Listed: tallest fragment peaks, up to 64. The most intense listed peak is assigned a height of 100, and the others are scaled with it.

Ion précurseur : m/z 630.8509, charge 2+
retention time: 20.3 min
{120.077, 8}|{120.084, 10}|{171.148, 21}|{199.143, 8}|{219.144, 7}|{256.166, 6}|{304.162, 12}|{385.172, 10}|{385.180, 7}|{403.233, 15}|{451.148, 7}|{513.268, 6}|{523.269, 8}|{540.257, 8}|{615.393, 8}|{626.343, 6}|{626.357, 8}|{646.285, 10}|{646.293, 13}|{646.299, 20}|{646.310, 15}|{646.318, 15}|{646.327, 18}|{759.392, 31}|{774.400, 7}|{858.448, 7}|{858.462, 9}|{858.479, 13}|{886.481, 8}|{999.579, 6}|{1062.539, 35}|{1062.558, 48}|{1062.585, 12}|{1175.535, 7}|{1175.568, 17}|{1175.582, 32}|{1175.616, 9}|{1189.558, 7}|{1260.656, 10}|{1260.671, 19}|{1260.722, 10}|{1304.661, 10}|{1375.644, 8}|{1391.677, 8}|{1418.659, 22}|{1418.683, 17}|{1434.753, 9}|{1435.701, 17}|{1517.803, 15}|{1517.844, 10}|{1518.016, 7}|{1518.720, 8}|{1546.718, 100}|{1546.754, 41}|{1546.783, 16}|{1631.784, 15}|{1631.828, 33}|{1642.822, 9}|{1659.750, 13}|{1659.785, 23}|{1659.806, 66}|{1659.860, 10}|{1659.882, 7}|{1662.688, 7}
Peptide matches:
* VVGFVLPSAEKD (99%)
Molecular formula: C58H93N13O18
Precursor error: +8.8 ppm
Intensity explained: 19%
Cleavages seen: 6 of 11
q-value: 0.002
Source protein: Synaptic vesicle glycoprotein 2A (SV2A, Q7L0J3)
Precursor neutral mass: 1259.687 Da
Order taken from the database: P7-E10, K11-D12
Marked peaks: 171.148 is a2 | 199.143 is b2 | 256.166 is b3 | 403.233 is b4 | 523.269 is y10-NH3^2 | 615.393 is b6 | 646.299 is y6 | 759.392 is y7 | 858.462 is y8 | 999.579 is b10 | 1062.539 is y10 | 1260.671 is prec
Probable co-eluting peptide: YRDIRDIQDENQLLV (3+), giving 1175.582 is b9 | 1418.659 is b11 | 1546.718 is b12 | 1659.806 is b13

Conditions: Derived from Homo sapiens. The sample: run type: fraction series; strain: IHW09061; material: HLA-homozygous B lymphoblastoid cells; medium: RPMI with 15% fetal bovine serum and sodium pyruvate; extract: HLA-DQ-bound peptides (SPVL3 antibody affinity eluate); fraction: RP-HPLC fraction 21. Take into account that no protease digestion was applied to these peptides. Instrument | TripleTOF 5600.